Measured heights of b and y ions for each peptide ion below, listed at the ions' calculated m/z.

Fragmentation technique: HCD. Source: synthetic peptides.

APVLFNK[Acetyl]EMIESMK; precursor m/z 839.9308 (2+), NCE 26
147.113 80 <y1>
169.097 360 <b2>
268.166 589 <b3>
278.153 80 <y2>
365.185 240 <y3>
381.250 370 <b4>
494.228 270 <y4>
528.318 180 <b5>
576.275 40 <y9^2>
593.320 20 <b10^2>
607.312 130 <y5>
642.361 100 <b6>
649.810 80 <y10^2>
657.842 20 <b11^2>
701.358 10 <b12^2>
706.352 210 <y11^2>
738.352 160 <y6>
755.886 60 <y12^2>
804.412 509 <y13^2>
812.466 80 <b7>
867.395 320 <y7>
941.509 80 <b8>
1037.501 250 <y8>
1072.550 90 <b9>
1151.543 629 <y9>
1185.634 80 <b10>
1298.612 999 <y10>
1314.676 50 <b11>
1401.708 20 <b12>
1411.696 609 <y11>
1510.764 190 <y12>

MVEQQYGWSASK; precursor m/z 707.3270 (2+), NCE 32
147.113 120 <y1>
231.116 799 <b2>
234.145 320 <y2>
305.182 260 <y3>
360.159 210 <b3>
392.214 689 <y4>
488.217 100 <b4>
578.293 260 <y5>
616.276 80 <b5>
635.315 959 <y6>
779.339 20 <b6>
798.378 999 <y7>
926.437 440 <y8>
1054.495 350 <y9>
1183.538 869 <y10>
1282.606 110 <y11>

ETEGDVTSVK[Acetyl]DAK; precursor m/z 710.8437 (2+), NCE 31
147.113 20 <y1>
218.150 100 <y2>
231.098 130 <b2>
333.177 160 <y3>
503.282 320 <y4>
532.189 50 <b5>
602.351 140 <y5>
631.257 20 <b6>
689.383 470 <y6>
790.430 999 <y7>
889.499 380 <y8>
1004.526 190 <y9>
1061.547 470 <y10>
1190.590 220 <y11>

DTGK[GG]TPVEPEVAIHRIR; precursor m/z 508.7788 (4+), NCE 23
217.082 110 <b2>
309.148 10 <b5^2>
357.674 20 <b6^2>
364.221 350 <y9^3>
383.246 10 <y6^2>
407.209 40 <b7^2>
432.780 30 <y7^2>
471.730 80 <b8^2>
472.609 110 <y12^3>
497.301 40 <y8^2>
506.291 50 <y13^3>
516.241 30 <b4>
545.828 999 <y9^2>
587.004 40 <y14^3>
606.011 300 <y15^3>
610.349 350 <y10^2>
617.289 70 <b5>
639.694 10 <y16^3>
659.883 60 <y11^2>
708.410 190 <y12^2>
726.372 50 <b13^2>
758.933 90 <y13^2>
813.410 60 <b7>
942.453 60 <b8>

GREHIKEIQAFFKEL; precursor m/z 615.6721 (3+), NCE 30
132.102 526 <y1>
261.145 158 <y2>
361.209 420 <b6^2>
389.239 420 <y3>
425.730 841 <b7^2>
480.231 578 <b4>
482.272 526 <b8^2>
536.308 210 <y4>
546.301 368 <b9^2>
581.820 420 <b10^2>
593.315 788 <b5>
626.850 105 <y10^2>
655.354 841 <b11^2>
683.376 158 <y5>
721.410 263 <b6>
728.888 999 <b12^2>
754.413 368 <y6>
792.936 368 <b13^2>
850.453 210 <b7>
857.457 158 <b14^2>
882.472 105 <y7>
963.537 210 <b8>

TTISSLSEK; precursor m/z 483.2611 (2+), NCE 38
147.113 240 <y1>
203.103 380 <b2>
276.155 200 <y2>
363.187 639 <y3>
476.271 180 <y4>
563.304 280 <y5>
650.336 999 <y6>
763.420 450 <y7>
864.467 60 <y8>

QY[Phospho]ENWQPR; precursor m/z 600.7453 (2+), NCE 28
175.119 80 <y1>
272.172 999 <y2>
372.096 90 <b2>
400.230 410 <y3>
501.138 40 <b3>
586.310 260 <y4>
615.181 20 <b4>
700.353 240 <y5>
801.260 20 <b5>
829.395 260 <y6>
1072.425 110 <y7>

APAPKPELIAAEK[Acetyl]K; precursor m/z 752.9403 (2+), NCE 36
147.113 230 <y1>
169.097 509 <b2>
240.134 160 <b3>
317.218 679 <y2>
337.187 50 <b4>
446.261 80 <y3>
465.282 40 <b5>
517.298 220 <y4>
584.850 60 <y10^2>
588.335 410 <y5>
633.377 60 <y11^2>
668.895 60 <y12^2>
701.419 150 <y6>
717.422 50 <y13^2>
804.461 50 <b8>
814.503 210 <y7>
917.545 140 <b9>
988.583 70 <b10>
1040.599 999 <y9>
1059.620 60 <b11>
1188.662 160 <b12>
1265.746 220 <y11>
1336.783 70 <y12>

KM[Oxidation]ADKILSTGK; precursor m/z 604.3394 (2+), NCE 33
147.113 413 <y1>
204.134 689 <y2>
276.138 103 <b2>
305.182 482 <y3>
392.214 551 <y4>
462.202 172 <b4>
505.298 413 <y5>
540.292 517 <y10^2>
618.382 241 <y6>
703.381 103 <b6>
746.477 310 <y7>
816.465 138 <b7>
861.504 310 <y8>
932.541 999 <y9>
1061.566 138 <b10>
1079.577 413 <y10>